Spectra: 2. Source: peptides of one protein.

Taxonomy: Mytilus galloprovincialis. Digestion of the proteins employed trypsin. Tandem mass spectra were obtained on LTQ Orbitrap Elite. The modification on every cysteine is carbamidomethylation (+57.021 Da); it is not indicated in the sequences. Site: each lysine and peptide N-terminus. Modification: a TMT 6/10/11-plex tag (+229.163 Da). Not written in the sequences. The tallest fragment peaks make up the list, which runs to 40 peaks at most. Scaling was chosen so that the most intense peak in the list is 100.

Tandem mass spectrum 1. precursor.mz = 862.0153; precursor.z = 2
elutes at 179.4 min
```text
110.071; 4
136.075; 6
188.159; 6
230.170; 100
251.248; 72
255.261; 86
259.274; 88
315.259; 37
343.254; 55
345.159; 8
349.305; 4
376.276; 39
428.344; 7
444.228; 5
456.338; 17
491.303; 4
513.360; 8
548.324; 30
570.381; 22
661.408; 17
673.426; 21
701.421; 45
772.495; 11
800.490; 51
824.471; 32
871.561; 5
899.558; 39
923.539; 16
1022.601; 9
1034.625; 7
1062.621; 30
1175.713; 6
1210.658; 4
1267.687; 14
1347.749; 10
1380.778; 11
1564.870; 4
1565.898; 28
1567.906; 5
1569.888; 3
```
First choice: LIGGMVVYIGDK (99%)
Marked peaks: 136.08 [immonium Y] | 230.17 [intact tag] | 315.26 [a1] | 343.25 [b1] | 345.16 [GGMV internal] | 376.28 [y1] | 428.34 [a2] | 456.34 [b2] | 491.30 [y2] | 513.36 [b3] | 548.32 [y3] | 570.38 [b4] | 661.41 [y4] | 673.43 [a5] | 701.42 [b5] | 772.50 [a6] | 800.49 [b6] | 824.47 [y5] | 871.56 [a7] | 899.56 [b7] | 923.54 [y6] | 1022.60 [y7] | 1034.63 [a8] | 1062.62 [b8] | 1175.71 [b9] | 1210.66 [y9] | 1267.69 [y10] | 1347.75 [b11] | 1380.78 [y11]

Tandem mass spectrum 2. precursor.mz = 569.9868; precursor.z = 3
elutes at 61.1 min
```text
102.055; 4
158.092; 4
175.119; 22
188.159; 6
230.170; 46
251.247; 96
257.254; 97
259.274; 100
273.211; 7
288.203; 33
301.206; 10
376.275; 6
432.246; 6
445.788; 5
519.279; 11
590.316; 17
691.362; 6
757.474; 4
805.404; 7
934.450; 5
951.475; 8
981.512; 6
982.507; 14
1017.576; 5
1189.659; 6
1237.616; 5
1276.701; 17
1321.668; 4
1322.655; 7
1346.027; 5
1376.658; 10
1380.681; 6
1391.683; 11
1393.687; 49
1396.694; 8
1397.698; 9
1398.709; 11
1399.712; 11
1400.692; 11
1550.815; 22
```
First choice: AMSATNEKEIR (99%)
Marked peaks: 102.06 [immonium E] | 158.09 [y1-NH3] | 175.12 [y1] | 230.17 [intact tag] | 273.21 [a1] | 288.20 [y2] | 301.21 [b1] | 432.25 [b2] | 519.28 [b3] | 590.32 [b4] | 691.36 [b5] | 757.47 [y4-NH3] | 805.40 [b6] | 934.45 [b7] | 1017.58 [y6] | 1189.66 [y8] | 1276.70 [y9]

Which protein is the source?
Oligomycin sensitivity conferral protein (MGAL_10B052237, A0A8B6F8A8).

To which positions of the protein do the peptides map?
AMSATNEKEIR (144-154), LIGGMVVYIGDK (177-188).

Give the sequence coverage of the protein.
The sequence coverage is 23 of 209 residues, equal to 11%.